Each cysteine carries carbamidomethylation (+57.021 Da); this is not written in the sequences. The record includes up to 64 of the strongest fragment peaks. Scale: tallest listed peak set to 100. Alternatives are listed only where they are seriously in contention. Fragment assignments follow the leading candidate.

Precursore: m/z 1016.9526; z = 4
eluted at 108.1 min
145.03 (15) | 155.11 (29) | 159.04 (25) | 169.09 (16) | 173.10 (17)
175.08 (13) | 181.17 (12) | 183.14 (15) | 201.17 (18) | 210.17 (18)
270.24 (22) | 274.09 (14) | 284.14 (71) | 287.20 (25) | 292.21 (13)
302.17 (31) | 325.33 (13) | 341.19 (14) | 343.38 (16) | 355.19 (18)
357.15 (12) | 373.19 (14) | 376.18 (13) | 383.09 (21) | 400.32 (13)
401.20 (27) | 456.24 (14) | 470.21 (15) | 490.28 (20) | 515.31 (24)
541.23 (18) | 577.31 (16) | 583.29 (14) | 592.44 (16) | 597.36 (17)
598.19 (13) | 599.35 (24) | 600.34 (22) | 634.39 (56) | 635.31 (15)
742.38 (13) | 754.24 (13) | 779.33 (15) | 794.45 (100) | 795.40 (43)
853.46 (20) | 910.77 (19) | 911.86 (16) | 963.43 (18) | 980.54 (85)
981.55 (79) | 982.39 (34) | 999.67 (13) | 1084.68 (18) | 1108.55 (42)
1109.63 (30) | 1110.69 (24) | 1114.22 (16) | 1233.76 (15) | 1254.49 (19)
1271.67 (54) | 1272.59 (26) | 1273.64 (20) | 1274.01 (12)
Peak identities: 175.08 y1; 376.18 y3; 490.28 y4; 577.31 y5; 634.39 y6; 794.45 y7; 980.54 y8; 1108.55 y9; 1271.67 y10; 173.10 b2; 302.17 b3; 401.20 b4; 597.36 b6; 999.67 b9; 1233.76 b11; 963.43 y8-NH3; 155.11 b2-H2O; 284.14 b3-H2O; 159.04 imm. W; 635.31 y6+i; 795.40 y7+i; 1109.63 y9+i; 1272.59 y10+i
Sequences that fit:
1) ATEVPVSWESFNNGDCFILDLGNDIYQWCGSNSNR (99%)
Modifications: only the fixed ones
Formula: C176H254N48O60S2
Calculated mass: 4063.7741 Da
Mass error: +1.8 ppm
Intensity explained: 50%
Bonds covered: 15 of 34
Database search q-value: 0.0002
Neutral mass: 4063.781 Da
Residues the ladder does not order: A1-T2, P5-V6, S7-E9, S10-F11, N12-I25, S33-N34

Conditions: The digest was prepared with trypsin. Fragmentation = HCD. MS2 resolution: low (0.5 m/z tolerance).